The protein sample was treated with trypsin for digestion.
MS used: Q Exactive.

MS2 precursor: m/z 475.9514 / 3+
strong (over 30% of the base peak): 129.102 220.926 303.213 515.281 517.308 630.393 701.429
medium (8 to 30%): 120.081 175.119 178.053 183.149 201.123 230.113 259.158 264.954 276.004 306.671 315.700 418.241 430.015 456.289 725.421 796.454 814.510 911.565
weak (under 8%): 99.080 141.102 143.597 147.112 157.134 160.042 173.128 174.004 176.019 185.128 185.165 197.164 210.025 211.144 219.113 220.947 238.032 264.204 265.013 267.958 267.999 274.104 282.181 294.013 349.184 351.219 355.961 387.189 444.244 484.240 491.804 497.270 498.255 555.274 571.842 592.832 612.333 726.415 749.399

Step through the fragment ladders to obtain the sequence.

Neutral mass 1424.832 Da (precursor m/z 475.9514, 3+).

The y ions, taken from the C-terminus, build up from water plus a proton (19.018):
y1 175.119: +156.101 = R
y2 303.213: +128.094 = K
y3 418.241: +115.028 = D
y4 517.308: +99.067 = V
y5 630.393: +113.085 = L/I
y6 701.429: +71.036 = A
y7 814.510: +113.081 = L/I
y8 911.565: +97.055 = P
Final y -> MH+: 514.27 = a stretch of undetermined residues

Take a proton (1.007) as the start and read the b series from the N-terminus:
b ion 444.244: +443.237 = a stretch of undetermined residues
b ion 515.281: +71.037 = A
b ion 612.333: +97.052 = P
b ion 725.421: +113.088 = L/I
b ion 796.454: +71.033 = A

Result: <443.237>APLALVDKR, incomplete where a mass is shown. Any L could be I.

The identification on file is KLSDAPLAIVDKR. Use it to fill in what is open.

KLSD weighs 443.238, for the gap of 443.237.
Calculated mass 1424.835 Da; observed 1424.832 Da.

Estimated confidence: very high
Peak annotations:
* 303.213 = y2
* 515.281 = b5
* 701.429 = y6
* 517.308 = y4
* 630.393 = y5
* 175.119 = y1
* 796.454 = b8
* 418.241 = y3
* 725.421 = b7
* 911.565 = y8
* 456.289 = y8^2+
* 814.510 = y7
* 183.149 = internal PL-CO
* 201.123 = internal LS
* 259.158 = y4^2+
* 315.700 = y5^2+
* 306.671 = b6^2+
* 173.128 = internal LS-CO
* 157.134 = internal LA-CO
* 143.597 = y2-NH3^2+
* 612.333 = b6
* 498.255 = b5-NH3
* 351.219 = y6^2+
* 387.189 = internal LSDA
* 211.144 = internal PL
* 274.104 = internal SDA
* 491.804 = y9^2+
* 497.270 = b5-H2O
* 185.128 = internal LA
* 592.832 = y11^2+
* 444.244 = b4
* 282.181 = internal APL